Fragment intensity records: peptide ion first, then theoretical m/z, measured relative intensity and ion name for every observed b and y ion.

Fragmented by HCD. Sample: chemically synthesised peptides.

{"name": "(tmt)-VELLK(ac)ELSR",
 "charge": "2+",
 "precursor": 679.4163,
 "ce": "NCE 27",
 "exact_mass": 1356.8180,
 "mz": [175.1190,262.1510,329.2386,375.2350,427.7811,458.2812,492.3024,504.2776,548.8444,571.3653,592.3604,684.4493,787.4672,854.5549,900.5513,983.5975,1029.5939,1096.6815,1183.7135],
 "intensity": [719,230,999,929,210,759,240,150,60,380,200,819,260,340,360,689,490,290,180],
 "annotation": ["y1","y2","b1","y3","b5++","b2","b6++","y4","b7++","b3","b8++","b4","y6","b5","y7","b6","y8","b7","b8"]}

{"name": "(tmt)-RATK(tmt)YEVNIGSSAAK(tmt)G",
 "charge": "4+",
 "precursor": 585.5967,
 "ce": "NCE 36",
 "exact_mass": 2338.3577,
 "mz": [386.2713,403.2448,433.2972,436.2676,474.2820,504.3343,511.9766,530.9838,539.8423,559.9944,575.3714,589.0051,604.3636,612.6842,628.3595,653.8978,662.4034,710.9193,749.4355,767.4613,795.9720,806.4570,839.4880,883.0041],
 "intensity": [40,160,559,50,749,889,250,589,40,300,370,200,200,70,110,130,270,999,190,100,190,310,90,60],
 "annotation": ["b1","b6+++","y2","b7+++","b8+++","y3","b9+++","b10+++","b5++","b11+++","y4","b12+++","b6++","b13+++","y14+++","b7++","y5","b8++","y6","b9++","b10++","y7","b11++","b12++"]}

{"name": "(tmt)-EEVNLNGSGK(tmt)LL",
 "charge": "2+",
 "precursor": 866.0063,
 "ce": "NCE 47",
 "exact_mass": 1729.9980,
 "mz": [359.2128,488.2554,587.3238,602.4438,659.4653,701.3668,746.4974,803.5188,814.4508,917.5618,928.4937,985.5152,1129.5687],
 "intensity": [619,999,300,50,70,420,40,70,80,40,70,20,30],
 "annotation": ["b1","b2","b3","y3","y4","b4","y5","y6","b5","y7","b6","b7","b9"]}

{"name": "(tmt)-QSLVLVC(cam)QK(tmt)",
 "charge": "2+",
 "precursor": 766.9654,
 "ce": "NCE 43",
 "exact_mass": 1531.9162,
 "mz": [358.2288,376.2757,445.2608,504.3343,558.3448,657.4133,664.3650,763.4333,770.4974,869.5658,876.5175,975.5859,1029.5964,1175.7019],
 "intensity": [729,420,999,220,989,929,480,190,410,120,170,50,30,30],
 "annotation": ["b1","y1","b2","y2","b3","b4","y3","y4","b5","b6","y5","y6","b7","y8"]}